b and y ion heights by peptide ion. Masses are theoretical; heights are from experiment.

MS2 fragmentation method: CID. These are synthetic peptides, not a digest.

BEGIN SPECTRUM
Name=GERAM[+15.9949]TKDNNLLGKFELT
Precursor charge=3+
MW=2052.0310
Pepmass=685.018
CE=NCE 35
"m/e","abundance","ion"
"233.150","6","y2"
"281.126","1","b5^2+"
"319.181","1","y5^2+"
"343.172","8","b3"
"362.192","1","y3"
"395.697","3","b7^2+"
"404.234","1","y7^2+"
"414.210","4","b4"
"453.211","12","b8^2+"
"509.261","4","y4"
"510.232","13","b9^2+"
"561.245","21","b5"
"567.254","16","b10^2+"
"623.796","49","b11^2+"
"632.333","4","y11^2+"
"637.356","14","y5"
"662.293","14","b6"
"680.338","1","b12^2+"
"694.377","30","y6"
"696.380","3","y12^2+"
"708.849","25","b13^2+"
"746.904","3","y13^2+"
"772.896","60","b14^2+"
"790.388","15","b7"
"807.461","78","y7"
"820.422","9","y14^2+"
"846.430","13","b15^2+"
"905.415","11","b8"
"910.952","100","b16^2+"
"920.545","16","y8"
"933.991","1","y16^2+"
"967.494","89","b17^2+"
"1019.457","6","b9"
"1034.588","5","y9"
"1133.500","2","b10"
"1148.631","6","y10"
"1246.584","2","b11"
"1263.658","3","y11"
"1359.669","1","b12"
"1391.753","1","y12"
"1416.690","1","b13"
"1492.801","1","y13"
END SPECTRUM

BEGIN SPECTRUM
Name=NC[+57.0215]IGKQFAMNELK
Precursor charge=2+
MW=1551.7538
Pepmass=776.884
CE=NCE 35
"m/e","abundance","ion"
"260.197","17","y2"
"275.081","13","b2"
"351.174","2","b6^2+"
"353.184","16","y6^2+"
"388.165","54","b3"
"389.239","31","y3"
"445.186","13","b4"
"460.226","10","b8^2+"
"503.282","41","y4"
"525.747","5","b9^2+"
"573.281","24","b5"
"583.305","26","y10^2+"
"634.323","38","y5"
"639.847","42","y11^2+"
"647.289","61","b11^2+"
"701.340","41","b6"
"703.831","58","b12^2+"
"705.360","51","y6"
"719.863","74","y12^2+"
"848.408","14","b7"
"852.428","53","y7"
"919.445","26","b8"
"980.487","39","y8"
"1050.486","54","b9"
"1108.582","16","y9"
"1164.529","49","b10"
"1165.603","100","y10"
"1278.688","29","y11"
"1293.571","42","b11"
"1406.656","35","b12"
END SPECTRUM

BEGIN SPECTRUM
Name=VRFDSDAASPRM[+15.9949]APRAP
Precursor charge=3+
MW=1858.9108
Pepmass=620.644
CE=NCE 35
"m/e","abundance","ion"
"187.108","1","y2"
"202.126","1","b3^2+"
"256.153","2","y5^2+"
"256.177","2","b2"
"303.156","1","b5^2+"
"329.671","1","y6^2+"
"343.209","4","y3"
"396.188","2","b7^2+"
"403.245","1","b3"
"431.706","1","b8^2+"
"440.262","5","y4"
"456.248","4","y8^2+"
"475.222","4","b9^2+"
"499.764","4","y9^2+"
"511.299","6","y5"
"518.272","25","b4"
"523.749","4","b10^2+"
"535.282","2","y10^2+"
"570.801","86","y11^2+"
"601.799","26","b11^2+"
"628.314","1","y12^2+"
"658.334","2","y6"
"671.830","30","y13^2+"
"675.317","3","b12^2+"
"710.836","5","b13^2+"
"720.331","100","b6"
"729.344","4","y14^2+"
"759.362","2","b14^2+"
"791.368","6","b7"
"802.878","28","y15^2+"
"814.435","1","y7"
"837.412","2","b15^2+"
"862.405","6","b8"
"872.931","6","b16^2+"
"911.488","1","y8"
"949.437","5","b9"
"998.520","1","y9"
"1140.594","1","y11"
END SPECTRUM

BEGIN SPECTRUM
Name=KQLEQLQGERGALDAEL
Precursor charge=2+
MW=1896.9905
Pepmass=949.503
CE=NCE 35
"m/e","abundance","ion"
"332.182","1","y3"
"370.245","4","b3"
"447.209","5","y4"
"463.259","1","b8^2+"
"487.251","7","y9^2+"
"499.287","3","b4"
"560.293","2","y5"
"627.346","2","b5"
"631.330","3","y6"
"634.341","8","b11^2+"
"636.333","5","y12^2+"
"669.860","4","b12^2+"
"688.351","6","y7"
"700.362","4","y13^2+"
"726.402","16","b13^2+"
"740.430","10","b6"
"783.915","70","b14^2+"
"819.434","21","b15^2+"
"821.426","22","y15^2+"
"844.452","8","y8"
"868.489","11","b7"
"883.955","84","b16^2+"
"885.455","100","y16^2+"
"925.510","6","b8"
"973.495","3","y9"
"1030.516","17","y10"
"1054.553","5","b9"
"1158.575","12","y11"
"1210.654","5","b10"
"1267.675","4","b11"
"1271.659","7","y12"
"1338.712","2","b12"
"1399.718","9","y13"
"1451.797","1","b13"
"1528.760","4","y14"
"1637.861","1","b15"
"1641.844","7","y15"
END SPECTRUM

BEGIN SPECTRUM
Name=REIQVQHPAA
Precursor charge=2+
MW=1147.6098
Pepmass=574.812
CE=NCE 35
"m/e","abundance","ion"
"258.145","37","y3"
"262.135","1","y5^2+"
"286.151","1","b2"
"313.685","1","b5^2+"
"375.698","1","y7^2+"
"395.204","5","y4"
"399.235","1","b3"
"432.240","11","y8^2+"
"446.243","37","b7^2+"
"494.770","16","b8^2+"
"496.762","1","y9^2+"
"523.262","2","y5"
"527.294","5","b4"
"530.288","70","b9^2+"
"622.331","2","y6"
"626.362","8","b5"
"750.389","1","y7"
"754.421","38","b6"
"863.473","6","y8"
"891.480","100","b7"
"988.532","1","b8"
"992.516","1","y9"
END SPECTRUM

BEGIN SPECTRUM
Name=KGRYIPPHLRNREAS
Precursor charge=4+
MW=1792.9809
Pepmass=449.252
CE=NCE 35
"m/e","abundance","ion"
"169.101","1","b4^3+"
"177.087","1","y2"
"231.619","1","y4^2+"
"239.147","1","b6^3+"
"244.796","3","y6^3+"
"253.148","1","b4^2+"
"282.491","1","y7^3+"
"306.130","1","y3"
"309.690","5","b5^2+"
"317.184","1","b8^3+"
"328.177","2","y8^3+"
"342.225","1","b3"
"354.878","1","b9^3+"
"358.216","2","b6^2+"
"360.528","2","y9^3+"
"366.691","1","y6^2+"
"392.879","52","y10^3+"
"406.912","1","b10^3+"
"423.233","16","y7^2+"
"444.926","1","b11^3+"
"462.231","6","y4"
"475.272","1","b8^2+"
"484.928","1","y12^3+"
"491.762","9","y8^2+"
"505.288","1","b4"
"531.814","3","b9^2+"
"536.962","1","y13^3+"
"540.289","60","y9^2+"
"555.969","100","y14^3+"
"563.653","1","b14^3+"
"576.274","1","y5"
"588.815","76","y10^2+"
"618.372","1","b5"
"645.357","2","y11^2+"
"715.425","1","b6"
"732.375","1","y6"
"744.937","1","b12^2+"
"804.940","1","y13^2+"
"845.459","1","y7"
"949.537","1","b8"
"982.518","1","y8"
END SPECTRUM

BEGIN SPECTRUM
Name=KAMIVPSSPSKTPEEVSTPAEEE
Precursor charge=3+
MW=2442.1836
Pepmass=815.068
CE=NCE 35
"m/e","abundance","ion"
"272.170","1","b5^2+"
"277.103","1","y2"
"331.180","1","b3"
"364.212","1","b7^2+"
"406.146","1","y3"
"407.728","1","b8^2+"
"444.264","2","b4"
"456.255","1","b9^2+"
"477.183","1","y4"
"543.332","12","b5"
"563.818","1","b11^2+"
"574.235","39","y5"
"614.342","8","b12^2+"
"640.385","1","b6"
"675.283","8","y6"
"723.336","5","y13^2+"
"727.390","8","b14^2+"
"727.417","8","b7"
"762.315","15","y7"
"766.852","8","y14^2+"
"791.911","15","b15^2+"
"841.445","37","b16^2+"
"858.894","1","y16^2+"
"861.384","4","y8"
"884.961","19","b17^2+"
"902.410","2","y17^2+"
"911.502","7","b9"
"935.485","100","b18^2+"
"950.937","13","y18^2+"
"984.011","2","b19^2+"
"990.426","2","y9"
"998.534","2","b10"
"1000.471","3","y19^2+"
"1019.530","13","b20^2+"
"1084.051","45","b21^2+"
"1119.469","1","y10"
"1122.533","2","y21^2+"
"1126.629","1","b11"
"1148.573","24","b22^2+"
"1158.052","4","y22^2+"
"1216.522","4","y11"
"1227.677","1","b12"
"1317.569","1","y12"
"1324.729","1","b13"
"1532.696","1","y14"
"1869.963","1","b18"
END SPECTRUM

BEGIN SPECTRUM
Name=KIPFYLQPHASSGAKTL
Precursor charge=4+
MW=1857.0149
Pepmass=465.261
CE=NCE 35
"m/e","abundance","ion"
"132.102","2","y1"
"170.123","1","b3^2+"
"181.126","1","y3^2+"
"233.150","12","y2"
"242.186","12","b2"
"245.155","7","y5^2+"
"288.671","4","y6^2+"
"291.159","1","y9^3+"
"323.510","7","y10^3+"
"325.189","7","b5^2+"
"332.187","6","y7^2+"
"339.239","3","b3"
"361.245","2","y3"
"366.196","6","y11^3+"
"367.706","7","y8^2+"
"375.547","3","b9^3+"
"381.731","47","b6^2+"
"399.226","10","b10^3+"
"403.891","39","y12^3+"
"428.236","11","b11^3+"
"432.282","13","y4"
"436.235","5","y9^2+"
"445.760","72","b7^2+"
"457.247","42","b12^3+"
"458.245","3","y13^3+"
"476.254","5","b13^3+"
"484.762","100","y10^2+"
"486.307","26","b4"
"489.303","3","y5"
"494.287","1","b8^2+"
"499.933","2","b14^3+"
"507.268","3","y14^3+"
"542.631","3","b15^3+"
"548.791","79","y11^2+"
"576.314","18","b16^3+"
"576.335","18","y6"
"577.314","9","y16^3+"
"598.335","4","b10^2+"
"605.333","73","y12^2+"
"641.851","18","b11^2+"
"649.371","45","b5"
"663.367","2","y7"
"685.367","4","b12^2+"
"686.865","9","y13^2+"
"734.404","2","y8"
"749.396","1","b14^2+"
"760.399","2","y14^2+"
"762.455","5","b6"
"813.444","1","b15^2+"
"865.467","1","y16^2+"
"871.463","1","y9"
"890.513","1","b7"
"968.516","1","y10"
END SPECTRUM